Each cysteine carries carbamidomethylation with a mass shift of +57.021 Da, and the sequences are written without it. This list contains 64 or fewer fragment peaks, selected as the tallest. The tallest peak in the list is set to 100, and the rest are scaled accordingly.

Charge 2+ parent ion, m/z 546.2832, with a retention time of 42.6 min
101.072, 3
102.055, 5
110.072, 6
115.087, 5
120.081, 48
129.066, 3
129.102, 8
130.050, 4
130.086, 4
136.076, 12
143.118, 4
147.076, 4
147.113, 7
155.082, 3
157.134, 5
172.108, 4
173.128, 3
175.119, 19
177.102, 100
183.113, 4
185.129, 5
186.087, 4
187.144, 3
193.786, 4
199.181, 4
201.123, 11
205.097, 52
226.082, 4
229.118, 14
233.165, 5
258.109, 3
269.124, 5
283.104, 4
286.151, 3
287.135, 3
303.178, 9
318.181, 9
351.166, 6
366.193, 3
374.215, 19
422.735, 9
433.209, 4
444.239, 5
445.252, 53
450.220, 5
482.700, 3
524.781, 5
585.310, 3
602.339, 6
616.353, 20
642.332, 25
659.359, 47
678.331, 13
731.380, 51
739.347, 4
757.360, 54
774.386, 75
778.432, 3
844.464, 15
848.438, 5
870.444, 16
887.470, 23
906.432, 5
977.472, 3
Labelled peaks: a2 (177.102), y7 (774.386), y7-NH3 (757.360), y4 (445.252), b2 (205.097), imm F (120.081), y6 (659.359), y6-NH3 (642.332), y8 (887.470), y3 (374.215), y1 (175.119), y8-NH3 (870.444), ID internal (229.118), ID-CO internal (201.123), y2 (303.178), b3 (318.181), y5 (602.339), b7-NH3 2+ (351.166), b9-H2O 2+ (450.220), y8 2+ (444.239), b4 (433.209), y2-NH3 (286.151), y5-NH3 (585.310), imm Q (101.072)
Proposed sequence: GFIDGR(cit)AAQR (0.98)
Modifications: citrullination on R6; Monoisotopic mass: 1090.5520 Da; Share of listed intensity explained: 70%; Bonds covered: 8 of 9; From protein: Desmoplakin (DSP, P15924); Protein's organism: Homo sapiens; Residues whose order the peaks leave open: G1-F2

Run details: Taxon: Homo sapiens. Experimental condition: material: saliva; clinical group: healthy; fraction: 8. The proteins had been digested by trypsin. Ions fragmented via HCD.